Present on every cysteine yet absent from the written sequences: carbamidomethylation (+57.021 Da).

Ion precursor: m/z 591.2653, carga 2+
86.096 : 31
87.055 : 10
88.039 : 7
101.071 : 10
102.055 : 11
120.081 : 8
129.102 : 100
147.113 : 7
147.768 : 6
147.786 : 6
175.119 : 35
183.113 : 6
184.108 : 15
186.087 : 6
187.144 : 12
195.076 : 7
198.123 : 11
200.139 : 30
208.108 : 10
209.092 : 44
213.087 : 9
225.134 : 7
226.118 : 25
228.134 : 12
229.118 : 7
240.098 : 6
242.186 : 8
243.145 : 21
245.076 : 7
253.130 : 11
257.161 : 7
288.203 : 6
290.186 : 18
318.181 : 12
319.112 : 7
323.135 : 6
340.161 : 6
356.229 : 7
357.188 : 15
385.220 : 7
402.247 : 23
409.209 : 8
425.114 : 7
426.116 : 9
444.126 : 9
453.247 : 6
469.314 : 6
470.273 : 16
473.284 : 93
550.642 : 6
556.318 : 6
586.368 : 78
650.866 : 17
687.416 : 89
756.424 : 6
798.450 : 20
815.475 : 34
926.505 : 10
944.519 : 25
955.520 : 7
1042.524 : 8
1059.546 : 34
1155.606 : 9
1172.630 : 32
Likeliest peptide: (+42.01)-DEQT(+79.97)LANIR, probability 0.99
Chemical formula: C45H77N14O21P
Error: +3.0 ppm
Matched intensity: 28%
Stretches of unproven order: D1-T4
Peak labels:
| m/z | ion |
|---|---|
| 175.119 | y1 |
| 288.203 | y2 |
| 402.247 | y3 |
| 473.284 | y4 |
| 586.368 | y5 |
| 385.220 | y3-17 |
| 926.505 | y8-98 |
| 86.096 | imm(L/I) |
| 87.055 | imm(N) |
| 88.039 | imm(D) |
| 101.071 | imm(Q) |
| 102.055 | imm(E) |

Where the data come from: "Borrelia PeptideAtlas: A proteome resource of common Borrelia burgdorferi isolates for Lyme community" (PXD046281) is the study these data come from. The sample material stems from Borreliella burgdorferi. Recorded for this sample: run type: fraction series; strain: B31-5A4; extract: total proteome, high pH reversed-phase fractionation; fraction: fraction 6.